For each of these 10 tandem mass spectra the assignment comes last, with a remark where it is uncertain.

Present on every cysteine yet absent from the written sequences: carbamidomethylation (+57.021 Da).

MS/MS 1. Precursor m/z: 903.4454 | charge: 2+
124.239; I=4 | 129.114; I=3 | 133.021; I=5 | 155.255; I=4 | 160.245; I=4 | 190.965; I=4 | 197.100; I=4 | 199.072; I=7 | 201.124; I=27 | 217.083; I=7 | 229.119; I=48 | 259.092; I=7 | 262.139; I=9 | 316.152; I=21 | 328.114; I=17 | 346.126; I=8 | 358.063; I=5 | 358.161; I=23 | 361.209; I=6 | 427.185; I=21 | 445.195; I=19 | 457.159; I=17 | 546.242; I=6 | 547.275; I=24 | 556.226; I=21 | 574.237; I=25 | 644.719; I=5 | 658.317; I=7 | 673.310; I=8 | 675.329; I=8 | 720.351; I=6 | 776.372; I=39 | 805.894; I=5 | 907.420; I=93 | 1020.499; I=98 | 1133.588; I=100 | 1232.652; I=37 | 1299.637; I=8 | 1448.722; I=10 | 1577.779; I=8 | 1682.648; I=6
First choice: VEESEVIIMTQGEVDK [confident, 99%]
Error: -0.1 ppm
Share of listed intensity explained: 91%
Ion assignments: y2 (262.139) | y3 (361.209) | y5 (547.275) | y6 (675.329) | y7 (776.372) | y8 (907.420) | y9 (1020.499) | y10 (1133.588) | y11 (1232.652) | y13 (1448.722) | y14 (1577.779) | b2 (229.119) | b3 (358.161) | b4 (445.195) | b5 (574.237) | b6 (673.310) | y6-NH3 (658.317) | b4-H2O (427.185) | b5-H2O (556.226) | b12-NH3 (1299.637) | a2 (201.124) | a5 (546.242) | ES-H2O internal (199.072) | ES internal (217.083) | EE internal (259.092) | SEV internal (316.152) | EES-H2O internal (328.114) | EES internal (346.126)

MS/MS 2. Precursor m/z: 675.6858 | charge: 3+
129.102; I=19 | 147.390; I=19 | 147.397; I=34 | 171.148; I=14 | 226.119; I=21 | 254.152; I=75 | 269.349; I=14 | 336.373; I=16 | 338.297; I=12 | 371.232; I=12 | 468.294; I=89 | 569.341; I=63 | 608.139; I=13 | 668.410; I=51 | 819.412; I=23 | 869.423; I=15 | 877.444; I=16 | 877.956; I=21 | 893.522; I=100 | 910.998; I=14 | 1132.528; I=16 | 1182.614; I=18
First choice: ATVVQTDKCEPQVTPPVR [probable, 90%]
Error: -0.2 ppm
Share of listed intensity explained: 69%
Ion assignments: y4 (468.294) | y5 (569.341) | y6 (668.410) | y8 (893.522) | y15^2+ (877.444) | b4 (371.232) | b10 (1132.528) | y14-NH3^2+ (819.412) | b3-H2O (254.152) | PQ internal (226.119)

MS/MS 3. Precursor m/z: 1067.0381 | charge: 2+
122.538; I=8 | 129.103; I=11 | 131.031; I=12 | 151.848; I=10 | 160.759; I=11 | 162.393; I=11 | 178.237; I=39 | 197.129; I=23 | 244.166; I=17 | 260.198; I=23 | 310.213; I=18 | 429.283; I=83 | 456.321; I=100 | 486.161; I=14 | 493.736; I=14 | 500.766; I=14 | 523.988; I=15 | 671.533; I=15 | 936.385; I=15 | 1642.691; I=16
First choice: NDEGNDKYSLDVDLVPVIK [possible, 60%]
Ion assignments: y2 (260.198) | y4 (456.321) | b8 (936.385) | y1-H2O (129.103) | LVP internal (310.213)

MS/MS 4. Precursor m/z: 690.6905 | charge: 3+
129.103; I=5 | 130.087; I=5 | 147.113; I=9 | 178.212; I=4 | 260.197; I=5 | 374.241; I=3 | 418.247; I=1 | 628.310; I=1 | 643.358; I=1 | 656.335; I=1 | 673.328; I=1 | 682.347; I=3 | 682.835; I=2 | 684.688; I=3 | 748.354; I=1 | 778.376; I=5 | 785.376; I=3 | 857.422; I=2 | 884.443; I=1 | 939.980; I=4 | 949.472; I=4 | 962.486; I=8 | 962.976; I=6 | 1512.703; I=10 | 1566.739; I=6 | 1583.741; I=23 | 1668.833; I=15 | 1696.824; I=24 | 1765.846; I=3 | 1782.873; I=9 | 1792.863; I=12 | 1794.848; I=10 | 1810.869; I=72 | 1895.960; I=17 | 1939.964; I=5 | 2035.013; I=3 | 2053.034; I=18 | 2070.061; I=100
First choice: QRLEEEANEREQALNIK [confident, 99%]
Error: -0.2 ppm
Share of listed intensity explained: 76%
Ion assignments: y1 (147.113) | y2 (260.197) | y3 (374.241) | b5 (656.335) | b6 (785.376) | b10^2+ (628.310) | b12 (1512.703) | b13 (1583.741) | b14 (1696.824) | b15 (1810.869) | b16^2+ (962.486) | y1-H2O (129.103) | y1-NH3 (130.087) | y15-H2O^2+ (884.443) | b15-H2O (1792.863) | a14 (1668.833) | a15 (1782.873) | parent-H2O^3+ (684.688) | parent (2070.061)

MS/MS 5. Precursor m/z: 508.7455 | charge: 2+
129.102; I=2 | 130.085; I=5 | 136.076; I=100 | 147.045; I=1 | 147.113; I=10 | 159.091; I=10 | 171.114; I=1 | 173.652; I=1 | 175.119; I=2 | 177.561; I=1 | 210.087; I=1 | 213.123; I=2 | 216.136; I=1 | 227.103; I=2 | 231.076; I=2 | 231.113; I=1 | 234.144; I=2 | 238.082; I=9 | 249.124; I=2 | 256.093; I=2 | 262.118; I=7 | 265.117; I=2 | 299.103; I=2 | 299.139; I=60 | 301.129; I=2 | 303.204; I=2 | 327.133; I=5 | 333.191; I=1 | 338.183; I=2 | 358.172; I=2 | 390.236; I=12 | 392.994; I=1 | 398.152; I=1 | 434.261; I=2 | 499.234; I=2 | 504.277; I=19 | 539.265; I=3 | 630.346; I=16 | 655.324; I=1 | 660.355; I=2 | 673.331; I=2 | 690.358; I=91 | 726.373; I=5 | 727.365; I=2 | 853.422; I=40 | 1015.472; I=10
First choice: YYWNSGVK [confident, 99%]
Error: +0.1 ppm
Share of listed intensity explained: 79%
Ion assignments: y1 (147.113) | y3 (303.204) | y4 (390.236) | y5 (504.277) | y6 (690.358) | y7 (853.422) | b2 (327.133) | y1-H2O (129.102) | y1-NH3 (130.085) | y6-NH3 (673.331) | a2 (299.139) | WN internal (301.129) | NSGV internal (358.172) | immonium Y (136.076) | immonium W (159.091)

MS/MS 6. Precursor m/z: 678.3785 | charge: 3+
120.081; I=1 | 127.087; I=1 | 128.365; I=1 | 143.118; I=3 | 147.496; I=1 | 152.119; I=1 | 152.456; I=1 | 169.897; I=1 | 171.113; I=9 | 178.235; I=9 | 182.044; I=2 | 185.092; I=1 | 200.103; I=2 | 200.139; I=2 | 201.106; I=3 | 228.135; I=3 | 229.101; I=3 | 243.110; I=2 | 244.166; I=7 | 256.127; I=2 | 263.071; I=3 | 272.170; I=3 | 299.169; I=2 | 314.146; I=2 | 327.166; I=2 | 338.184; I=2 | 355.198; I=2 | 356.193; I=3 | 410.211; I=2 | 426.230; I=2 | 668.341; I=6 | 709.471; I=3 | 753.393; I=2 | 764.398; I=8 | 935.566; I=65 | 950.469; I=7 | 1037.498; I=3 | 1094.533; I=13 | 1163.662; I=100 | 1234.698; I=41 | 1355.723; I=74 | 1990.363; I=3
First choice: VATTAQNIAPMPEIRPVPK [probable, 90%]
Error: -0.1 ppm
Share of listed intensity explained: 64%
Ion assignments: y2 (244.166) | y6 (709.471) | y8 (935.566) | y10 (1163.662) | y11 (1234.698) | b2 (171.113) | b4-H2O (355.198) | b5-H2O (426.230) | b7-H2O (668.341) | a2 (143.118) | AQ internal (200.103) | NI-CO internal (200.139) | PM-CO internal (201.106) | NI internal (228.135) | PM internal (229.101) | QN internal (243.110) | NIA internal (299.169) | AQN internal (314.146) | QNI internal (356.193)

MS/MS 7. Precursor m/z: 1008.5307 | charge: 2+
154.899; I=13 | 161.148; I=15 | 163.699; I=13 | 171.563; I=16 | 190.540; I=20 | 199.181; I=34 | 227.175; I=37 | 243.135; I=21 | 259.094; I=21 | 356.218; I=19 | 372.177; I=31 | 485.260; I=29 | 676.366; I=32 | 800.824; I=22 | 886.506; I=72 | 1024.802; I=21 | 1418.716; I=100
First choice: ILEELSTTENPLWLETK [probable, 90%]
Error: +0.3 ppm
Share of listed intensity explained: 77%
Ion assignments: y5 (676.366) | y7 (886.506) | y12 (1418.716) | b2 (227.175) | b3 (356.218) | b4 (485.260) | a2 (199.181) | LE internal (243.135) | EE internal (259.094) | LEE internal (372.177)

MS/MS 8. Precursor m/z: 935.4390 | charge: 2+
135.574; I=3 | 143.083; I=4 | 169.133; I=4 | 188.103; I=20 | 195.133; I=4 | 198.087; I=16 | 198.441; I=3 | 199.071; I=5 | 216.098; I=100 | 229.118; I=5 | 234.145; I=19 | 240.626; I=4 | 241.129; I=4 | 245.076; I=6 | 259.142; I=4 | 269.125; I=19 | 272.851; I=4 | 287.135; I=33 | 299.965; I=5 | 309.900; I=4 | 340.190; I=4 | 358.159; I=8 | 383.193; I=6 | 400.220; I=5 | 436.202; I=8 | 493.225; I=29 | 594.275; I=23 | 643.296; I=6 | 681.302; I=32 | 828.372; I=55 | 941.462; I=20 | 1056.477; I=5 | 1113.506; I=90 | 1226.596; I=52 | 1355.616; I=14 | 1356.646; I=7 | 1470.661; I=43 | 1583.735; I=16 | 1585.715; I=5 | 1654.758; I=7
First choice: NTAIDELGDIFSTGSDSK [confident, 99%]
Error: -0.3 ppm
Share of listed intensity explained: 91%
Ion assignments: y2 (234.145) | y4 (436.202) | y5 (493.225) | y6 (594.275) | y7 (681.302) | y8 (828.372) | y9 (941.462) | y10 (1056.477) | y11 (1113.506) | y12 (1226.596) | y13 (1355.616) | y14 (1470.661) | y15 (1583.735) | y16 (1654.758) | b2 (216.098) | b3 (287.135) | b4 (400.220) | b2-H2O (198.087) | b2-NH3 (199.071) | b3-H2O (269.125) | b4-NH3 (383.193) | a2 (188.103) | a3 (259.142) | ID internal (229.118) | DE internal (245.076) | IDE internal (358.159)

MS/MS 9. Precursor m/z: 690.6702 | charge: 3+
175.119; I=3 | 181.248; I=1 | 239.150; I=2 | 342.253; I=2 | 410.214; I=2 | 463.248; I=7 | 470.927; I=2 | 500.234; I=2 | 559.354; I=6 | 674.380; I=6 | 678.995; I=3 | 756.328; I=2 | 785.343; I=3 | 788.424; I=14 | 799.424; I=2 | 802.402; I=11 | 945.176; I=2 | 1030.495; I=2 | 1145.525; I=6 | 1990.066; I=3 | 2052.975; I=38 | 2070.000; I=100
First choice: VRGSSSLDNNDHNDGLLTR [probable, 90%]
Error: +0.1 ppm
Share of listed intensity explained: 73%
Ion assignments: y1 (175.119) | y5 (559.354) | y6 (674.380) | y7 (788.424) | y8^2+ (463.248) | b8 (802.402) | b10 (1030.495) | b11 (1145.525) | b14^2+ (756.328) | b2-NH3 (239.150) | parent (2070.000)

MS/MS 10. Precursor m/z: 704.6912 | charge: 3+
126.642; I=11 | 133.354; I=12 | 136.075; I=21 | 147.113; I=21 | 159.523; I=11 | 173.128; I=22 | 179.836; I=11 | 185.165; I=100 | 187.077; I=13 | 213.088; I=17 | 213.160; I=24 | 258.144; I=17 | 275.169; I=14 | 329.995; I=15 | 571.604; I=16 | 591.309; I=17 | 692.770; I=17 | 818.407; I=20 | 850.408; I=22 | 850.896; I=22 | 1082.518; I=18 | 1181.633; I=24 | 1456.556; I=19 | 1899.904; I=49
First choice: LVSLSDDNSLHLWEINEK [probable, 90%]
Error: -0.8 ppm
Share of listed intensity explained: 55%
Ion assignments: y1 (147.113) | y6 (818.407) | y9 (1181.633) | y9^2+ (591.309) | y14^2+ (850.408) | y16 (1899.904) | b2 (213.160) | y2-H2O (258.144) | a2 (185.165)

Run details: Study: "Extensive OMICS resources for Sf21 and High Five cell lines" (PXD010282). The study's record names Spodoptera frugiperda and Trichoplusia ni. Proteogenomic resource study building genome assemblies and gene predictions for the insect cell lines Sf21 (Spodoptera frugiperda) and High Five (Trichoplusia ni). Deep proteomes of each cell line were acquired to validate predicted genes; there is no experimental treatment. The proteins were cleaved with trypsin. The peak lists were processed by MaxQuant, which moves fragments of known charge to their 1+ m/z.